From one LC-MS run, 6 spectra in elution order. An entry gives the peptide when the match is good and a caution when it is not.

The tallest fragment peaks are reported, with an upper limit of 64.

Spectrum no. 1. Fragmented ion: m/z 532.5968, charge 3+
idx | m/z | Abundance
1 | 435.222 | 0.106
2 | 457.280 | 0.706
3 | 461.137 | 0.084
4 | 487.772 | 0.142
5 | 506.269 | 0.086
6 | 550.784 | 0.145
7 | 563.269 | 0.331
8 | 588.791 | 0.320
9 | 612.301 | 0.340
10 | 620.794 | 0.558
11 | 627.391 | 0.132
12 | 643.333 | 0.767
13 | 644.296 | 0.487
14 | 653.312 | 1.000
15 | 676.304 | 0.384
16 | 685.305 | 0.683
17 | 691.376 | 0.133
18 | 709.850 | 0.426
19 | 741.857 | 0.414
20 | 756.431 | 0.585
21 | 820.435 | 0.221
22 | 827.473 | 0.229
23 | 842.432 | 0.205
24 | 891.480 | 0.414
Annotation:
506.269 y4
820.435 y6
891.480 y7
563.269 y9^2
620.794 y10^2
685.305 y11^2
741.857 y12^2
588.791 y10-CH4SO^2
653.312 y11-CH4SO^2
676.304 y11-H2O^2
709.850 y12-CH4SO^2
Suggested sequence: LLEDSM[Oxidation]AEK[Carbamidomethyl]MLSR [55%]; LLEDSM[Oxidation]AE[Carbamidomethyl]KMLSR [20%]

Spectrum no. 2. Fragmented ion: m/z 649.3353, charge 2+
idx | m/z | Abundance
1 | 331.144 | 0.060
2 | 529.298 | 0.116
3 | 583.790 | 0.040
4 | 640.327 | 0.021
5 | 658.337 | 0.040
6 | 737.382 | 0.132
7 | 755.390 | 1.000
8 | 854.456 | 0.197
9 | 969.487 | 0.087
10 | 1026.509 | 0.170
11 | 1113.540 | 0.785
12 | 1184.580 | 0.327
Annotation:
529.298 y5
658.337 y6
755.390 y7
854.456 y8
969.487 y9
1026.509 y10
1113.540 y11
1184.580 y12
640.327 b7
737.382 y7-H2O
583.790 y12-H2O^2
Suggested sequence: IASGDVPET[Dehydrated]IEGK [45%]; IASGDVPETIE[Dehydrated]GK [35%]; IASGDVPE[Dehydrated]TIEGK [5%]

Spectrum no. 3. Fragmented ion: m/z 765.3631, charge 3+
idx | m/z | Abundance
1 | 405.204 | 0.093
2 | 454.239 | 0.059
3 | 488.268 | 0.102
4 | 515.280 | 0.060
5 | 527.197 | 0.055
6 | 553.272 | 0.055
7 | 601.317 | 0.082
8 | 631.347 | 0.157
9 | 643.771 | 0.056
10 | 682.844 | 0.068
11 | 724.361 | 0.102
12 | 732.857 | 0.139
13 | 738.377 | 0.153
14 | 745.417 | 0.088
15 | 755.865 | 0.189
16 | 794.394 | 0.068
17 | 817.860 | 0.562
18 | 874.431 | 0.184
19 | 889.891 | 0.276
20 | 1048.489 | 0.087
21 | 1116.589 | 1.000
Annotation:
601.317 y5
738.377 y6
817.860 y13^2
889.891 y15^2
515.280 b5
Suggested sequence: TVTNVGSPTC[Carbamidomethyl]EYM[Oxidation]VHVEEPK isolated at M+1 [55%]

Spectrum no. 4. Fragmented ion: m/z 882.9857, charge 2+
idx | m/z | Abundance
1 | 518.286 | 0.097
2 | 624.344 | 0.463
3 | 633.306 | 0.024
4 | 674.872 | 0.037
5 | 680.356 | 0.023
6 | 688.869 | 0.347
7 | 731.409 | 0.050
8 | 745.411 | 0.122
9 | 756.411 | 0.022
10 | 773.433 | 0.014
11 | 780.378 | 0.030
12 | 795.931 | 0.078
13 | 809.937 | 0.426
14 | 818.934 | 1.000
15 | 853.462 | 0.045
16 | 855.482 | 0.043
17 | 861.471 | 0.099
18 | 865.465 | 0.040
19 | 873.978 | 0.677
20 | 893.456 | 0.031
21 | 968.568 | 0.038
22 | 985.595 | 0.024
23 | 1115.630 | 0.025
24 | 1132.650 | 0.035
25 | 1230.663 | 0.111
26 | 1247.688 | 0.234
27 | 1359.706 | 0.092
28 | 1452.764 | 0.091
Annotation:
518.286 y4
633.306 y5
780.378 y6
893.456 y7
1452.764 y12
773.433 b6
985.595 b8
1132.650 b9
1247.688 b10
624.344 b10^2
688.869 b11^2
745.411 b12^2
809.937 b13^2
795.931 y13-H2O^2
756.411 b6-NH3
855.482 b7-NH3
968.568 b8-NH3
1115.630 b9-NH3
1230.663 b10-NH3
1359.706 b11-NH3
680.356 b11-NH3^2
873.978 parent-H2O^2
Suggested sequence: RRPYTVVLFDEIEK [85%]
Order not fixed by the main ion series: P3-V6

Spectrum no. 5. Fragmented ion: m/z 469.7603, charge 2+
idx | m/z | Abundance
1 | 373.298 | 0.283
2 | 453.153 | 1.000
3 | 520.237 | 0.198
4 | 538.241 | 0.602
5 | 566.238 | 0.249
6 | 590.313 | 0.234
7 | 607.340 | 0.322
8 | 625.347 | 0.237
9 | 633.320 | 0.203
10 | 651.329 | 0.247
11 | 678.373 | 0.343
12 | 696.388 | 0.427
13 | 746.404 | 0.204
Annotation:
625.347 y5
696.388 y6
453.153 b4
566.238 b5
607.340 y5-H2O
678.373 y6-H2O
538.241 a5
Suggested sequence: EIADILLK, carrying an aluminium ion in place of three protons (+23.958 Da) at an undetermined site [90%]

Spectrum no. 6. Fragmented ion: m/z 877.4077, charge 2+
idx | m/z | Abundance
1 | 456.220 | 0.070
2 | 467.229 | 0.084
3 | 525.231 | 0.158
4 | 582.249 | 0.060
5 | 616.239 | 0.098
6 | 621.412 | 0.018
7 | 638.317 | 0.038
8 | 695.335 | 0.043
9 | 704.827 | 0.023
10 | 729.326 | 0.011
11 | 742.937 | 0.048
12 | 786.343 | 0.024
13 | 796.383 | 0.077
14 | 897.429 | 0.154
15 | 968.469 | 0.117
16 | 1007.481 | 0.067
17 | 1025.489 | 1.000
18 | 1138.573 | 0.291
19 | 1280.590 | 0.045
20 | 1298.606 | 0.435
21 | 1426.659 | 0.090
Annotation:
467.229 y3
582.249 y4
695.335 y5
796.383 y6
897.429 y7
968.469 y8
1025.489 y9
1138.573 y10
1298.606 y11
1426.659 y12
616.239 b5
729.326 b6
786.343 b7
1007.481 y9-H2O
1280.590 y11-H2O
704.827 y12-H2O^2
Suggested sequence: [Formyl]-GELQC[Carbamidomethyl]IGATTLDEYR [40%]; [Formyl]-GELQC[Carbamidomethyl]IGATTIDEYR [40%]

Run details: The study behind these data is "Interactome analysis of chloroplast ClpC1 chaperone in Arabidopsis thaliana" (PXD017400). Sample origin: Arabidopsis thaliana. Recorded for this sample: material: rosette leaf, StrepTactin affinity eluate. Protease for the digest: trypsin. Data acquired on Q Exactive.